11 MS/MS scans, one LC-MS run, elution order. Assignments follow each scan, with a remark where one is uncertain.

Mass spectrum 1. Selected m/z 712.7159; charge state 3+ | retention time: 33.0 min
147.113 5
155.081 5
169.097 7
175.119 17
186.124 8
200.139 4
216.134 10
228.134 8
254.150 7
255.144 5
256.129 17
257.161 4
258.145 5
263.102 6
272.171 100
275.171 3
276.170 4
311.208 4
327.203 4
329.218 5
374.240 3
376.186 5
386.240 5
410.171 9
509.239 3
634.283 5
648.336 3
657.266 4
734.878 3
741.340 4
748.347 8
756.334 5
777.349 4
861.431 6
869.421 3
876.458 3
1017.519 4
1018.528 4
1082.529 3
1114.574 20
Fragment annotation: y1 +K = 147.11, y2 +Q = 275.17, y3 +V = 374.24, y7 = 748.35, y8 +I = 861.43, y10 +GV = 1017.52, y11 +P = 1114.57, b3 +(+57.02)-SKI = 386.24, b5 +FD = 648.34, y2-H2O = 257.16, y2-NH3 = 258.15, b2-H2O = 255.14, b2-NH3 = 256.13, b7-H2O = 876.46, internal PGV = 254.15, internal IFD = 376.19, internal FDF = 410.17, internal FDFV = 509.24, y10 M+1 = 1018.53
Peptide: (+57.02)-SKIFDFVKPGVISGDDVQK - 0.60 or SKIFD(+57.02)FVKPGVISGDDVQK - 0.10

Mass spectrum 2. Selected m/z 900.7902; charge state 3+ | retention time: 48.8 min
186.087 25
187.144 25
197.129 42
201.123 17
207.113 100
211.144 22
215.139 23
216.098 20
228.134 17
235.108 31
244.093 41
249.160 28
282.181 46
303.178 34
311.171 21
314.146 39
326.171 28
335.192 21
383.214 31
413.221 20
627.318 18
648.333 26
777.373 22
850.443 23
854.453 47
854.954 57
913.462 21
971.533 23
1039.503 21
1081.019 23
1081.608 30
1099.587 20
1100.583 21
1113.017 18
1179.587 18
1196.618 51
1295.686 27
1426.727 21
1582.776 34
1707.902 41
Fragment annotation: y3 +TSK = 335.19, y10 = 1196.62, y11 +V = 1295.69, y12 +M = 1426.73, y15 +PAL = 1707.90, y15^2+ = 854.45, b2 +SF = 235.11, y10-NH3 = 1179.59, a2 = 207.11, internal PAL = 282.18, internal PALM = 413.22, y15^2+ M+1 = 854.95
Peptide: SFQDSGLTGVPALMVNN(+0.98)KYLVETSK as its M+1 isotope - 0.15 or SFQDSGLTGVPALMVN(+0.98)NKYLVETSK as its M+1 isotope - 0.10

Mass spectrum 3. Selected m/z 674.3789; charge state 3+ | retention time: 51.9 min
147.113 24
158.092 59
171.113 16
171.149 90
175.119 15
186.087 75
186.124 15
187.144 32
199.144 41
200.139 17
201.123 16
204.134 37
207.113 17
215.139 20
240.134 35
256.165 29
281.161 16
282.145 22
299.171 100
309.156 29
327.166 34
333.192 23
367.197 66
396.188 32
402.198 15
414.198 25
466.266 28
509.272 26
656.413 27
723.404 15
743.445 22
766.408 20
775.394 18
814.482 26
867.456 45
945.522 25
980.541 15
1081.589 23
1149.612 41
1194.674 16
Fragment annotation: y1 +K = 147.11, y2 +G = 204.13, y3 +Y = 367.20, y4 +V = 466.27, y7 +SNV = 766.41, y8 +T = 867.46, y9 +I = 980.54, y10 +T = 1081.59, y11 +L = 1194.67, b2 +NA = 186.09, b3 +I = 299.17, y2-H2O = 186.12, b3-H2O = 281.16, b3-NH3 = 282.15, a2 = 158.09, internal VV-CO = 171.15, internal LT-CO = 187.14, internal VV = 199.14, internal SI = 201.12, internal LT = 215.14, internal PTQ-H2O = 309.16, internal PTQ = 327.17, internal TSNV = 402.20, internal PTQS = 414.20
Peptide: NAIPTQSILTITSNVVYGK as its M+2 isotope - 0.99
PTMs: none
Chemical formula: C90H151N23O29
Monoisotopic mass: 2018.1048 Da
Matched intensity: 69%

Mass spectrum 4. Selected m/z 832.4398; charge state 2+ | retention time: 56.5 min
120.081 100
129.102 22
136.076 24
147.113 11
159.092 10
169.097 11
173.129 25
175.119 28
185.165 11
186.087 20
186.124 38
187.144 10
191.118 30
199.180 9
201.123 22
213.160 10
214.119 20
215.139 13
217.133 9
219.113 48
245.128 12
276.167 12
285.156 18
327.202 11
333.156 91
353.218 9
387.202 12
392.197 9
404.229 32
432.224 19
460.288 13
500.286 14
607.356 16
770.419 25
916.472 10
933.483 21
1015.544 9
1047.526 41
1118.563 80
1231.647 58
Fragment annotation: y1 +R = 175.12, y2 +T = 276.17, y4 +AL = 460.29, y5 +F = 607.36, y6 +Y = 770.42, y7 +Y = 933.48, y8 +N = 1047.53, y9 +A = 1118.56, y10 +L = 1231.65, b2 +FA = 219.11, b3 +N = 333.16, b4 +V = 432.22, a2 = 191.12, a4 = 404.23, internal VL-CO = 185.17, internal AN = 186.09, internal NV-CO = 186.12, internal LT-CO = 187.14, internal VL = 213.16, internal NV = 214.12, internal LT = 215.14, internal ANV = 285.16, internal NVL = 327.20, imm F = 120.08, imm Y = 136.08
Peptide: FANVLANYYFALTR as its M+1 isotope - 0.99
PTMs: none
Chemical formula: C80H115N19O20
Monoisotopic mass: 1661.8566 Da
Matched intensity: 80%

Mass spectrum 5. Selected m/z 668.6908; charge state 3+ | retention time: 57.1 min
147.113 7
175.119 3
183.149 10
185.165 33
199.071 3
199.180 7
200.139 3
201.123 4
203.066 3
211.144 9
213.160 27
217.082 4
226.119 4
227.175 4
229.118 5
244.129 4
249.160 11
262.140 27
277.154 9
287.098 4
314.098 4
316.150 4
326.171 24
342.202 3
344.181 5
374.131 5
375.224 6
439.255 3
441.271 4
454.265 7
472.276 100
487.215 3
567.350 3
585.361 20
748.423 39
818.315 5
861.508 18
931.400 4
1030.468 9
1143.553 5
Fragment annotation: y1 +K = 147.11, y2 +D = 262.14, y3 +L = 375.22, y4 +P = 472.28, y5 +L = 585.36, y6 +Y = 748.42, y7 +L = 861.51, b2 +VL = 213.16, b4 +ID = 441.27, b10 = 1030.47, b11 +L = 1143.55, y2-H2O = 244.13, y4-H2O = 454.27, y5-H2O = 567.35, a2 = 185.17, internal LP-CO = 183.15, internal SE-H2O = 199.07, internal LI-CO = 199.18, internal ID-CO = 201.12, internal DS = 203.07, internal LP = 211.14, internal SE = 217.08, internal LI = 227.18, internal ID = 229.12, internal LY-CO = 249.16, internal LY = 277.15, internal N(+0.98)GN = 287.10, internal IDS = 316.15, internal PLD = 326.17, internal LID = 342.20, internal SN(+0.98)GN = 374.13, internal LPLD = 439.26
Peptide: VLIDSESN(+0.98)GNLLYLPLDK - 0.75 or VLIDSESNGN(+0.98)LLYLPLDK - 0.15

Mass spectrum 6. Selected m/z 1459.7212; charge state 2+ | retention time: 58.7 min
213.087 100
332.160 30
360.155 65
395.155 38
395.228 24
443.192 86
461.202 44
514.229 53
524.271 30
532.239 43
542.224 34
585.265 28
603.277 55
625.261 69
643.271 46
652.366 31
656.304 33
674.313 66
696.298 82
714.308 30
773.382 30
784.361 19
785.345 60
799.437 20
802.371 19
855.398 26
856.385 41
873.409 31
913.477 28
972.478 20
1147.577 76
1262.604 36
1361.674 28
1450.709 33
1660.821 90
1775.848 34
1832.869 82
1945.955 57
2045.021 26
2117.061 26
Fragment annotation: y3 +FTK = 395.23, y4 +E = 524.27, y5 +K = 652.37, y6 +F = 799.44, y7 +N = 913.48, y9 +SF = 1147.58, y10 +D = 1262.60, y11 +V = 1361.67, y14 +GEI = 1660.82, y15 +N(+0.98) = 1775.85, y16 +G = 1832.87, y17 +L = 1945.96, y18 +V = 2045.02, b8 = 802.37, b9 +A = 873.41, b10 +V = 972.48, b4-NH3 = 395.16, b5-NH3 = 542.22, b6-NH3 = 643.27, b7-NH3 = 714.31, b8-H2O = 784.36, b8-NH3 = 785.35, b9-H2O = 855.40, b9-NH3 = 856.39, precursor-NH3^2+ = 1450.71, internal PD = 213.09, internal PDF = 360.16, internal PDFT = 461.20, internal PDFTA = 532.24, internal PDFTAA = 603.28
Peptide: QAPDFTAAAVLGN(+0.98)GEIVDSFNFKEFTK as its M+1 isotope - 0.90
PTMs: deamidation on N13
Chemical formula: C133H197N31O43
Monoisotopic mass: 2916.4182 Da
Matched intensity: 72%

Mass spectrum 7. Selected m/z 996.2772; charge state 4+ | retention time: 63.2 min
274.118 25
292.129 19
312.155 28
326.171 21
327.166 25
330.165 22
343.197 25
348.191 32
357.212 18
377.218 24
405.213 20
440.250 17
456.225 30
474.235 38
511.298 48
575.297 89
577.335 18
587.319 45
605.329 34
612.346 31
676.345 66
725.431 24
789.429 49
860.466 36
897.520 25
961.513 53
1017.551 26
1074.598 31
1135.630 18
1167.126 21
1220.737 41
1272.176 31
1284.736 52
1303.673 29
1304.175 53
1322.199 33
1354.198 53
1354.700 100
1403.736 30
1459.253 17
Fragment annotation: y5 = 575.30, y6 +T = 676.35, y7 +I = 789.43, y8 +A = 860.47, y9 +T = 961.51, y10 +L = 1074.60, y12 +PL = 1284.74, y19^2+ = 1017.55, y22^2+ +GEL = 1167.13, y25^2+ +GSE = 1303.67, y26^2+ +T = 1354.20, y27^2+ +V = 1403.74, b3 +SLF = 348.19, b6 +SGL = 605.33, y5-CH4SO = 511.30, y6-CH4SO = 612.35, y6-NH3^2+ = 330.17, y7-CH4SO = 725.43, y9-CH4SO = 897.52, y12-CH4SO = 1220.74, y26-CH4SO^2+ = 1322.20, y28-NH3^2+ = 1459.25, b5-H2O = 474.24, b6-H2O = 587.32, a6 = 577.34, internal FSG-H2O = 274.12, internal FSG = 292.13, internal TIQ = 343.20, internal SGLV = 357.21, internal LFSG = 405.21, y25^2+ M+1 = 1304.18, y26^2+ M+1 = 1354.70
Peptide: SLFSGLVETIQVTGSEGELGIFHGHTPLLTAITPGM(+15.99)VR as its M+1 isotope - 0.85
PTMs: oxidation on M36
Chemical formula: C178H286N46O55S
Monoisotopic mass: 3980.0717 Da
Matched intensity: 86%

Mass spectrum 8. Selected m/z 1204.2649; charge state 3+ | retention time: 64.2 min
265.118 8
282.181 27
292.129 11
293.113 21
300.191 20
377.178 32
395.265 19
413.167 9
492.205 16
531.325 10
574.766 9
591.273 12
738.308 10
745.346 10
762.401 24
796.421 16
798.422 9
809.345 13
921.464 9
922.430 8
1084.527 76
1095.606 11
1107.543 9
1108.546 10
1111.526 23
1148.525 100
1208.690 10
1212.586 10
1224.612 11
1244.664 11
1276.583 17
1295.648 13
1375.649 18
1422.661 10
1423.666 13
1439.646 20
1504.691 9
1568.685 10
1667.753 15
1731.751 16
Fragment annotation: y3 +SDR = 377.18, y4 +D = 492.21, y5 +V = 591.27, y6 +M(+15.99) = 738.31, y7 +A = 809.35, y8 +L = 922.43, y10 +PE = 1148.53, y10^2+ = 574.77, y11 +Q = 1276.58, y12 +Y = 1439.65, y13 +E = 1568.69, y14 +Y = 1731.75, b3 +IVS = 300.19, b11 = 1095.61, b12 +I = 1208.69, b15^2+ +EAD = 762.40, y7-CH4SO = 745.35, y10-CH4SO = 1084.53, y11-CH4SO = 1212.59, y12-CH4SO = 1375.65, y13-CH4SO = 1504.69, y14-CH4SO = 1667.75, b3-H2O = 282.18, b4-H2O = 395.27, internal YE-CO = 265.12, internal YQ = 292.13, internal YE = 293.11, internal PDAE = 413.17
Peptide: IVSLPDAEKAAIEADLAAVYEYQPELAM(+15.99)VDSDR as its M+2 isotope - 0.90
PTMs: oxidation on M28
Chemical formula: C158H250N38O56S
Monoisotopic mass: 3607.7604 Da
Matched intensity: 80%

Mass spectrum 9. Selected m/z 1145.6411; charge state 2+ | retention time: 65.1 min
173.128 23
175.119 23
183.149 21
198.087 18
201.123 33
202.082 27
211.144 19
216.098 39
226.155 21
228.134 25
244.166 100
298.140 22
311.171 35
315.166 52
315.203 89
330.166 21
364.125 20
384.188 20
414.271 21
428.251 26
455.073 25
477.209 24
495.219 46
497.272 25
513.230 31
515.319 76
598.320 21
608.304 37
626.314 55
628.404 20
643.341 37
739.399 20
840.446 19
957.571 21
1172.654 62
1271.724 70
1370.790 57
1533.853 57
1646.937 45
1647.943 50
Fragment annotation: y2 +PK = 244.17, y3 +A = 315.20, y4 +V = 414.27, y5 +T = 515.32, y6 +I = 628.40, y9 +SEL = 957.57, y11 +SQ = 1172.65, y12 +V = 1271.72, y13 +V = 1370.79, y14 +Y = 1533.85, y15 +L = 1646.94, b3 +GAS = 216.10, b7 = 643.34, y2-H2O = 226.16, b3-H2O = 198.09, b4-H2O = 311.17, b6-NH3 = 513.23, b7-NH3 = 626.31, b8-NH3 = 739.40, internal SI-CO = 173.13, internal SI = 201.12, internal SN = 202.08, internal NI = 228.13, internal ISN = 315.17, internal SEL = 330.17, internal ISNI = 428.25, y15 M+1 = 1647.94
Peptide: GASISNILYVVSQSELITVAPK as its M+1 isotope - 0.99
PTMs: none
Chemical formula: C103H173N25O33
Monoisotopic mass: 2288.2628 Da
Matched intensity: 78%

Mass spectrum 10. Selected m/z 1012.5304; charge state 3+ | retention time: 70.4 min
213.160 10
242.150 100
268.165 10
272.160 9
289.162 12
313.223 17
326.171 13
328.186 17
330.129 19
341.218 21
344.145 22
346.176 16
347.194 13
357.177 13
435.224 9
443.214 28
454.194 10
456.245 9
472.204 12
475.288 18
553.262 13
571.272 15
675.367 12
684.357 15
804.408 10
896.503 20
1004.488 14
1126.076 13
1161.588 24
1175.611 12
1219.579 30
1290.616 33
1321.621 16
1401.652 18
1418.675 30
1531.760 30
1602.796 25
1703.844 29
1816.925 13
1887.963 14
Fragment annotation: y3 +AEK = 347.19, y4 +K = 475.29, y6 +AE = 675.37, y7 +E = 804.41, y9 +AE = 1004.49, y11 +SQ = 1219.58, y12 +A = 1290.62, y13 +Q = 1418.68, y14 +I = 1531.76, y15 +A = 1602.80, y16 +T = 1703.84, y17 +L = 1816.93, y18 +A = 1887.96, y21^2+ +YTV = 1126.08, y22^2+ +V = 1175.61, b3 +GAL = 242.15, b4 +V = 341.22, b5 +D = 456.25, b6 +D = 571.27, b7 +I = 684.36, y13-NH3 = 1401.65, b6-H2O = 553.26, a4 = 313.22, internal LV = 213.16, internal TVA = 272.16, internal LVD = 328.19, internal VDD = 330.13, internal DDI = 344.15, internal YTVA = 435.22, internal LVDD = 443.21
Peptide: GALVDDIVYTVALTAIQASQAEEAEKAEK as its M+2 isotope - 0.99
PTMs: none
Chemical formula: C132H217N33O48
Monoisotopic mass: 3032.5554 Da
Matched intensity: 81%

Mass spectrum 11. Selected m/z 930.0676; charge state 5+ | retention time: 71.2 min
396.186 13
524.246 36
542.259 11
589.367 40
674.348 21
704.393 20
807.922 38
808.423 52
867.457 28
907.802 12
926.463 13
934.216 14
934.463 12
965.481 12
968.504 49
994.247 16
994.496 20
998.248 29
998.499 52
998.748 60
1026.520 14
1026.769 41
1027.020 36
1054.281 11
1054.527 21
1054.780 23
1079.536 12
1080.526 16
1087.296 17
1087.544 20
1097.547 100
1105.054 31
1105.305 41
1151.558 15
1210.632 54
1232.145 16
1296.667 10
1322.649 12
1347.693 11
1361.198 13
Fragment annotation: y5 = 589.37, y6 +D = 704.39, y7 +Y = 867.46, y8 +T = 968.50, y9 +E = 1097.55, y10 +I = 1210.63, y11 +H = 1347.69, y11^2+ = 674.35, y21^2+ = 1232.15, y22^2+ +E = 1296.67, b5 = 542.26, y9-H2O = 1079.54, y9-NH3 = 1080.53, b4-H2O = 396.19, b5-H2O = 524.25
Peptide: EVANQIGTVHHEMTYTIQEGLDAIRDVIYHIETYDVTTIR as its M+2 isotope - 0.80 or EVANQIGTVHHEMTYTIQ(+0.98)EGLDAIRDVIYHIETYDVTTIR as its M+1 isotope - 0.10

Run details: Species: Aliivibrio salmonicida LFI1238. Experimental condition: strain: LFI1238; medium: minimal medium with 1% beta-chitin as sole carbon source; time: mid-exponential phase. The digestion used trypsin. Tandem mass spectra were obtained on Q Exactive by means of HCD fragmentation.